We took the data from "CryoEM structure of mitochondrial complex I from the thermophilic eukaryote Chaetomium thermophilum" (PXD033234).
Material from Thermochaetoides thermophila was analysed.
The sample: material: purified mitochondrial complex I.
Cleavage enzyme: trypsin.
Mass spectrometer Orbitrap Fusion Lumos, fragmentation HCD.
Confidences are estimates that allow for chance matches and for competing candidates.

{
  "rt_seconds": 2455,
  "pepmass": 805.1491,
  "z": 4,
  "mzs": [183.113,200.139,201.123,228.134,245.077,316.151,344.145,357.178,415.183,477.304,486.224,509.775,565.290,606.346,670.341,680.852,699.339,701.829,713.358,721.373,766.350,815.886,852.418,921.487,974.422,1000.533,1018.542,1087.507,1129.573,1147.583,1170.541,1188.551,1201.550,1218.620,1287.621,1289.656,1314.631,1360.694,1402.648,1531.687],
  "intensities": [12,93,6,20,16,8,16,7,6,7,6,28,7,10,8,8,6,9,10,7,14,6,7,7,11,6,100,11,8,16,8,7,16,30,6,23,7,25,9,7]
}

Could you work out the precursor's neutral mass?
M = (m/z − 1.00728) × 4 = 3216.567 Da.

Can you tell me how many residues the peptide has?
29 amino acid residues.

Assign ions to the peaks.
y4 at 477.304; y5 +E at 606.346; y6 +D at 721.373; y8 +SI at 921.487; y9 +P at 1018.542; y9^2+ at 509.775; y10 +E at 1147.583; y11 +A at 1218.620; y12 +A at 1289.656; y13 +A at 1360.694; y13^2+ at 680.852; y16^2+ +DEV at 852.418; b2 +NI at 228.134; b3 +E at 357.178; b4 +E at 486.224; b6 +AR at 713.358; b10 at 1201.550; b11 +L at 1314.631; y9-H2O at 1000.533; y10-H2O at 1129.573; y10-H2O^2+ at 565.290; b12-H2O^2+ at 699.339; a2 at 200.139; int. TV-H2O at 183.113; int. TV at 201.123; int. ED at 245.077; int. TVD at 316.151; int. VDE at 344.145; int. DEVA at 415.183; int. PSIDEK at 670.341

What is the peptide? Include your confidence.
NIEEARPFEDLTVDEVAAAEPSIDEKTTK (99%)

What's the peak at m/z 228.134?
m/z: 228.134 | Ion: b2 | Description: the first 2 residues (NI), charge 1+